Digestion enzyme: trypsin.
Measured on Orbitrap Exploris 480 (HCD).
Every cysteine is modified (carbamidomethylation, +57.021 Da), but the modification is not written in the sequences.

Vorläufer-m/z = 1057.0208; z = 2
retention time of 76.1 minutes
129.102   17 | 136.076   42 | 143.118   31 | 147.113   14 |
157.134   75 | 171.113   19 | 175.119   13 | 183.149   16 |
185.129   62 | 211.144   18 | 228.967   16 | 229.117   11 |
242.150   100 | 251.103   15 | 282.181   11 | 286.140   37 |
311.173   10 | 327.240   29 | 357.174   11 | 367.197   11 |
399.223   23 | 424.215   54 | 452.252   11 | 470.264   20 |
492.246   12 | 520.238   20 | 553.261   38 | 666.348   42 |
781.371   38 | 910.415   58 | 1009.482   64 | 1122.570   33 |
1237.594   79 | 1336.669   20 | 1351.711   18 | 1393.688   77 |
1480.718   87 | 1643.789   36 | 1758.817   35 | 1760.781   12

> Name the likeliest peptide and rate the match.
ALGLDYSGVDIVEDLEGGYK
Certainty: confident, 99%

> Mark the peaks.
y1-H2O	129.102
immonium Y	136.076
internal LG-CO	143.118
y1	147.113
a2	157.134
internal LG	171.113
b2	185.129
internal LD	229.117
b3	242.150
internal YS	251.103
internal GLD	286.140
internal LEGG	357.174
y3	367.197
internal LGLD	399.223
y4	424.215
b5-H2O	452.252
b5	470.264
y5	553.261
y6	666.348
y7	781.371
y8	910.415
y9	1009.482
y10	1122.570
y11	1237.594
y12	1336.669
y13	1393.688
y14	1480.718
y15	1643.789
y16	1758.817

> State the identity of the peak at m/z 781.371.
The ion observed at m/z 781.371 is y7. It represents the last 7 residues (DLEGGYK), charge 1+.

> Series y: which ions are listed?
y1, y3, y4, y5, y6, y7, y8, y9, y10, y11, y12, y13, y14, y15 and y16.